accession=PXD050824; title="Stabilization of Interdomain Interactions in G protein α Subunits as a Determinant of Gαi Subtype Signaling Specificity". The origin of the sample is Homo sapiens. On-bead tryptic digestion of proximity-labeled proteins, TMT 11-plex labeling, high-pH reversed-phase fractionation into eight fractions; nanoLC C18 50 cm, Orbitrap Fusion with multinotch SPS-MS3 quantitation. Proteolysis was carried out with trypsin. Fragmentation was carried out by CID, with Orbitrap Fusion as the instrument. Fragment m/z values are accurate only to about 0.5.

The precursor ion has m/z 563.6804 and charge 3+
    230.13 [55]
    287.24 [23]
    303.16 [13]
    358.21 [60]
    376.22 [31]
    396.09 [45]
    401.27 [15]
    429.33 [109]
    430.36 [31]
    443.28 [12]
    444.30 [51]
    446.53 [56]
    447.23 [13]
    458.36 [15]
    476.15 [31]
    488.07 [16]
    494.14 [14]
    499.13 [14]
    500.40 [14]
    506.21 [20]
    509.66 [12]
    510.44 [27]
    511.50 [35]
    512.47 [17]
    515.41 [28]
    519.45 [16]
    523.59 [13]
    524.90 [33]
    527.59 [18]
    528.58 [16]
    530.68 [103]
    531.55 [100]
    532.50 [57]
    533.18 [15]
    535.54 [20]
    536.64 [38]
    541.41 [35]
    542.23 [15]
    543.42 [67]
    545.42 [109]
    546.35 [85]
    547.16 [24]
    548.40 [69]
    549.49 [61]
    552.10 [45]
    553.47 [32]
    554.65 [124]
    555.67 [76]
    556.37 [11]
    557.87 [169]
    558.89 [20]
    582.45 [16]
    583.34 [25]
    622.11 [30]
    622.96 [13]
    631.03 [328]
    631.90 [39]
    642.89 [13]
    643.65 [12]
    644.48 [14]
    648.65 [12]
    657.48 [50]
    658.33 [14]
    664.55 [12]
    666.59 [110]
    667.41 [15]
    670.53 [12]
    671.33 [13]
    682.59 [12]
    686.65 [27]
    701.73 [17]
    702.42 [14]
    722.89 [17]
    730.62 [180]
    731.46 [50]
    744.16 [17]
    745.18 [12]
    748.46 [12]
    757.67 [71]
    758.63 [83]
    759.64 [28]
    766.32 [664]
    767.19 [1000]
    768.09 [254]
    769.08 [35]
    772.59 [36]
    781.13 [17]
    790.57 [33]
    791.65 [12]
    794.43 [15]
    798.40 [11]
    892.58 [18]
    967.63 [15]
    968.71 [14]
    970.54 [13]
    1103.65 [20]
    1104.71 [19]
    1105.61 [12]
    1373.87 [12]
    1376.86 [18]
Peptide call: [TMT6plex]-GAAPGSQTGK[TMT6plex]K[TMT6plex]
Estimated confidence: 0.99
Other possibilities: none
Mods: a TMT 6/10/11-plex tag on the N-terminus, a TMT 6/10/11-plex tag on K10 and a TMT 6/10/11-plex tag on K11; Precursor error: +0.2 ppm; Explained intensity: 19%; Bonds covered: 8 of 10; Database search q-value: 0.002; Measured neutral mass: 1688.019 Da; Order not fixed by the main ion series: P4-G5, G9-K10
Explained peaks: 287.24 -> b1, 358.21 -> b2, 376.22 -> y1, 429.33 -> b3, 430.36 -> b3 13C, 446.53 -> y4++, 510.44 -> y5++, 557.87 -> parent-H2O+++, 583.34 -> b5, 631.03 -> y8++, 666.59 -> y9++, 772.59 -> y3-H2O, 790.57 -> y3, 791.65 -> y3 13C